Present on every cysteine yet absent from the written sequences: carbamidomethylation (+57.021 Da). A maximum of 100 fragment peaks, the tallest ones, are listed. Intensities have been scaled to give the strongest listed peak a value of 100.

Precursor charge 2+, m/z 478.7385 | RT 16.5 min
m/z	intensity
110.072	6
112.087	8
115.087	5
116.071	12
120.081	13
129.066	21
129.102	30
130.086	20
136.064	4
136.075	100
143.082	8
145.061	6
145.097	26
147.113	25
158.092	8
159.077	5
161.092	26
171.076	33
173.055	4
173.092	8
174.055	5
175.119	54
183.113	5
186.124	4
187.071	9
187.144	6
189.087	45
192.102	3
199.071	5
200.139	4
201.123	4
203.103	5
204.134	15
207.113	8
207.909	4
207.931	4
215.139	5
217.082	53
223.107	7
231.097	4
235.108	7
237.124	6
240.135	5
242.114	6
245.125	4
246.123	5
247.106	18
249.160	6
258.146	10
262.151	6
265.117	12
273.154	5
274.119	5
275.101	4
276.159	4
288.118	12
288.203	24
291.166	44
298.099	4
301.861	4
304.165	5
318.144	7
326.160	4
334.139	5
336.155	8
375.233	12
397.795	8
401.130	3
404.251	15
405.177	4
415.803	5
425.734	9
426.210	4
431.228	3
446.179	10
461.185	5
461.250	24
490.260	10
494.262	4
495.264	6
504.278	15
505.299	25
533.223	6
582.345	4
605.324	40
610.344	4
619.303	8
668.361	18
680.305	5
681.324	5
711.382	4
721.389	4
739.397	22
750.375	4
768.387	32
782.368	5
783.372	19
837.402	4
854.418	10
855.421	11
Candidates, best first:
1. TSYTELSR - firm, 99%
Precursor mass error: +1.4 ppm; Intensity explained: 34%; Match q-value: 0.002; Precursor neutral mass: 955.462 Da; Cleavage: one end was not made by the enzyme; Stretches of unproven order: none
Fragment matches: R-NH3 immonium = 112.087, Y immonium = 136.075, y(1)-NH3 = 158.092, a(2) = 161.092, b(2)-H2O = 171.076, y(1) = 175.119, b(2) = 189.087, y(2)-NH3 = 245.125, y(2) = 262.151, b(3)-H2O = 334.139, y(3) = 375.233, y(4) = 504.278, y(5) = 605.324, y(6)-H2O = 750.375, y(6) = 768.387, y(7)-H2O = 837.402, y(7) = 855.421

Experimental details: Enzyme used for proteolysis: trypsin. Precursors were fragmented using HCD; instrument: Q Exactive.